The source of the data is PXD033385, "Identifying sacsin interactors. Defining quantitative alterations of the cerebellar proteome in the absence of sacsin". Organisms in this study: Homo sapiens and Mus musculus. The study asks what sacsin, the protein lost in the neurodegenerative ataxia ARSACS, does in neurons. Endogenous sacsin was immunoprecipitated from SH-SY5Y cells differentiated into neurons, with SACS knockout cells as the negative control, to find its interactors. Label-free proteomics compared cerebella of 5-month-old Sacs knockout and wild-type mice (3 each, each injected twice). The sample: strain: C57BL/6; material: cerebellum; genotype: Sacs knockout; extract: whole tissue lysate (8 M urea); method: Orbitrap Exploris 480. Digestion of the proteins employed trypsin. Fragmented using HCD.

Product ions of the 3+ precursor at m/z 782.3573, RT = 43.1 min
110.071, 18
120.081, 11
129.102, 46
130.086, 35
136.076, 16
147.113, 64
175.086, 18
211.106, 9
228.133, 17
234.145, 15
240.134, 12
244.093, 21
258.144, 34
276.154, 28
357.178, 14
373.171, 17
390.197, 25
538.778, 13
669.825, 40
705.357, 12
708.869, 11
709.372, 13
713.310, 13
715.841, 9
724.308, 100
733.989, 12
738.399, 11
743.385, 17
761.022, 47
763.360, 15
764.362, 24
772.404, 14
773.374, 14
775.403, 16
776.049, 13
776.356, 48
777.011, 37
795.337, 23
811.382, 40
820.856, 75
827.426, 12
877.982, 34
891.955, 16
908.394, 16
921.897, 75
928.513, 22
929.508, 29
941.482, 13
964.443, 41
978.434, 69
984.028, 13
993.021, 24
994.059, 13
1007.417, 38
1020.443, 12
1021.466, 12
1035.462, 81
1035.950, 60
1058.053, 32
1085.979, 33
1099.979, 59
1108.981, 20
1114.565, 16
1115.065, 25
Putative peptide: RYTMGDAPDFDRSQW[+15.9949]LNEK
Assignment confidence: 90%
Modified residues: oxidation on W15 | Formula: C101H149N29O34S | Backbone bonds with an ion: 10 of 18 | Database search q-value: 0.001 | Observed mass: 2344.050 Da | Order not shown by the fragments: R1-D6, P8-D9, F10-D11, S13-Q14
Assignments:
immonium F 120.081
y1-18 129.102
y1-17 130.086
immonium Y 136.076
y1 147.113
internal LN 228.133
internal NE 244.093
y2-18 258.144
y2 276.154
internal LNE 357.178
y3-17 373.171
y3 390.197
y8^2 538.778
y10^2 669.825
y5 705.357
b12^2 713.310
b6 724.308
parent-18^3 776.356
b7 795.337
y13^2 811.382
b14^2 820.856
b15^2 921.897
b16^2 978.434
b9 1007.417
b17^2 1035.462
y18-18^2 1085.979
b18^2 1099.979